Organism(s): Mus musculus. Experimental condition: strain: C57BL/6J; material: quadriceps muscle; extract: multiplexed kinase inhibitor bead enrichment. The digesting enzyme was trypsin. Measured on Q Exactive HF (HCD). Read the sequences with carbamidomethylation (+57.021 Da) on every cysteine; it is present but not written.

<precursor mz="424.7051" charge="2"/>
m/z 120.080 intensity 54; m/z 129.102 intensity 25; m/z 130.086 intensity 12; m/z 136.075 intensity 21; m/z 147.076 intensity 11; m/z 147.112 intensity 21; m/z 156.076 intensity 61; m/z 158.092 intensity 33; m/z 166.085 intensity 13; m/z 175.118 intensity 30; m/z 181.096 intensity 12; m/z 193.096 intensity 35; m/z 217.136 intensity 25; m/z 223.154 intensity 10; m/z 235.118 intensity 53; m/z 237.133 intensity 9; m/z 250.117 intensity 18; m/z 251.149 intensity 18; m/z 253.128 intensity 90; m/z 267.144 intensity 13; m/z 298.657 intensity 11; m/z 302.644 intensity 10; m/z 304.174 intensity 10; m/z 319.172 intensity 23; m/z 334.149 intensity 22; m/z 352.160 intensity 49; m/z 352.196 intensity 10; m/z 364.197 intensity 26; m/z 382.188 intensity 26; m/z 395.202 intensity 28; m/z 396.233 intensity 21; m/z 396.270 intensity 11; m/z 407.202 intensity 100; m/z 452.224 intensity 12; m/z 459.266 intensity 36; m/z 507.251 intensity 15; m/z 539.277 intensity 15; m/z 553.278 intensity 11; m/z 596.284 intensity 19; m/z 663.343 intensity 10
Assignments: 156.08 [y(1)] | 253.13 [y(2)] | 302.64 [y(5)^2] | 382.19 [b(3)] | 596.28 [b(5)] | 235.12 [y(2)-H2O] | 217.14 [a(2)] | 352.16 [int. HVD]
ID: MLHVDPH (95%)
Formula: C37H57N11O10S | Calculated monoisotopic mass: 847.4011 Da | Bonds covered: 4 of 6 | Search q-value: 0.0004 | Observed mass: 847.396 Da | Cleavage: one end was not made by the enzyme